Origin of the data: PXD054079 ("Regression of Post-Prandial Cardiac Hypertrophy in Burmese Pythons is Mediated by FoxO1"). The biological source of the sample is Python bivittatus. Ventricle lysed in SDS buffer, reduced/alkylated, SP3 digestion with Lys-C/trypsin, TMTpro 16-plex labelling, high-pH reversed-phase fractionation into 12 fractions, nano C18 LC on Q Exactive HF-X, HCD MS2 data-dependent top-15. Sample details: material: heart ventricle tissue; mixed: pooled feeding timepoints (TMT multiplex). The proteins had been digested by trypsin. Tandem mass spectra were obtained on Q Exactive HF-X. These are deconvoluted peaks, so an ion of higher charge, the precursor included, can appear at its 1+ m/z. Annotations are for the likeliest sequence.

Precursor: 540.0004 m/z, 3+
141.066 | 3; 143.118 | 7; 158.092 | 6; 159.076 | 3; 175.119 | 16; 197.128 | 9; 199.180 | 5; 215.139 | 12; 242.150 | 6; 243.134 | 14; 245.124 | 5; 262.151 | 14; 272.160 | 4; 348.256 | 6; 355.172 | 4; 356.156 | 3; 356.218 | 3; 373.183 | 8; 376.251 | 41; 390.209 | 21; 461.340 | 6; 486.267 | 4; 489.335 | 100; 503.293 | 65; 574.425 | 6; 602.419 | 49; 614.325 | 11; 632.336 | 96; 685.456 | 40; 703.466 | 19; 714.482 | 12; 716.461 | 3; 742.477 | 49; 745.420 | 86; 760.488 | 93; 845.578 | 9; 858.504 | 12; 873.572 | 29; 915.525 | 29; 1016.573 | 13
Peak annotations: 141.07 [int TG-H2O] | 158.09 [y1-NH3] | 159.08 [int TG] | 175.12 [y1] | 197.13 [int LT-H2O] | 215.14 [int LT] | 242.15 [int LQ] | 243.13 [int LE] | 245.12 [y2-NH3] | 262.15 [y2] | 272.16 [int LTG] | 348.26 [a1] | 356.22 [int LLE] | 373.18 [y3-NH3] | 376.25 [b1] | 390.21 [y3] | 461.34 [a2] | 486.27 [y4-NH3] | 489.34 [b2] | 503.29 [y4] | 574.43 [a3] | 602.42 [b3] | 614.33 [y5-H2O] | 632.34 [y5] | 685.46 [b4-H2O] | 703.47 [b4] | 742.48 [b5-H2O] | 745.42 [y6] | 760.49 [b5] | 845.58 [a6] | 858.50 [y7] | 873.57 [b6] | 915.53 [y8] | 1016.57 [y9]
Candidates, best first: {"(+304.21)-ALLTGLLELQSR": "confident, 99%"}
Explained intensity: 96%
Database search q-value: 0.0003
Protein match: 4-aminobutyrate aminotransferase, mitochondrial (ABAT, A0A9F2R4H2)
Organism: Python bivittatus
Measured neutral mass: 1616.979 Da
Stretches of unproven order: none